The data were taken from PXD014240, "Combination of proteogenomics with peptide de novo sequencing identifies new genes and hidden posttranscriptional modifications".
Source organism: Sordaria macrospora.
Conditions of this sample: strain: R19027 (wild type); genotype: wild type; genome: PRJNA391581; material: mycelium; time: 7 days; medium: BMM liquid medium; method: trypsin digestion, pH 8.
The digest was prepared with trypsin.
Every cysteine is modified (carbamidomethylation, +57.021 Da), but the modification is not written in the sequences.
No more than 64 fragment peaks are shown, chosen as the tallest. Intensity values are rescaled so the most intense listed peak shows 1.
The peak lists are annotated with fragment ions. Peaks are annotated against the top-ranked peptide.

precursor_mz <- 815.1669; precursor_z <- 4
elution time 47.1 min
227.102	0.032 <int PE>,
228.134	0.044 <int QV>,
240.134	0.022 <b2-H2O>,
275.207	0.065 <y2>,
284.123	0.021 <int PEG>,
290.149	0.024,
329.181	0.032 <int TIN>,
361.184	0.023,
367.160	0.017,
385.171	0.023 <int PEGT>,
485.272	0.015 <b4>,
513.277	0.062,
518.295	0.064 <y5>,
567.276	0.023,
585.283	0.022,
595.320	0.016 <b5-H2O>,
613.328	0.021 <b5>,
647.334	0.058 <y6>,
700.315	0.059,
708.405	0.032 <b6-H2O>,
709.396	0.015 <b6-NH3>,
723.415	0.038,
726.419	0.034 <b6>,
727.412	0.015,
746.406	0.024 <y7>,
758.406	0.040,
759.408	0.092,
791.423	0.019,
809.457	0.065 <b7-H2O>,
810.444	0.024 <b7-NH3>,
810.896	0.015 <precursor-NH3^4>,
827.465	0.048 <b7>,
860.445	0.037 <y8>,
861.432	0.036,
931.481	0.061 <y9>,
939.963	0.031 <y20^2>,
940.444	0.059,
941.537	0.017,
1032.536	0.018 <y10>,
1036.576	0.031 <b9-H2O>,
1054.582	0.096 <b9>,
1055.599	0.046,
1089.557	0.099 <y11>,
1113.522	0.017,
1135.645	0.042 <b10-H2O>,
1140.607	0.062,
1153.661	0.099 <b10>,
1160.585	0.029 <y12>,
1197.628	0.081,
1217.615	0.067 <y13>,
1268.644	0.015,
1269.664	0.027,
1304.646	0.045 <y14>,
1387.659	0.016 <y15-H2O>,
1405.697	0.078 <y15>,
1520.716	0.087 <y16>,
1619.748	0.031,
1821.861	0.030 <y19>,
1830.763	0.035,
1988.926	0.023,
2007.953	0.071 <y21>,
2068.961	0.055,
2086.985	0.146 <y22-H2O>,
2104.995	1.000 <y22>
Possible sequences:
1) EKQVQITINVPEGTTVDTSGAGTANVEGADKK (99%)
PTMs: none; Protein: Calpain catalytic domain-containing protein (SMACR_04079, A0A8S8ZMG9); Protein positions: 662-693; Taxon: Sordaria macrospora; Measured neutral mass: 3256.638 Da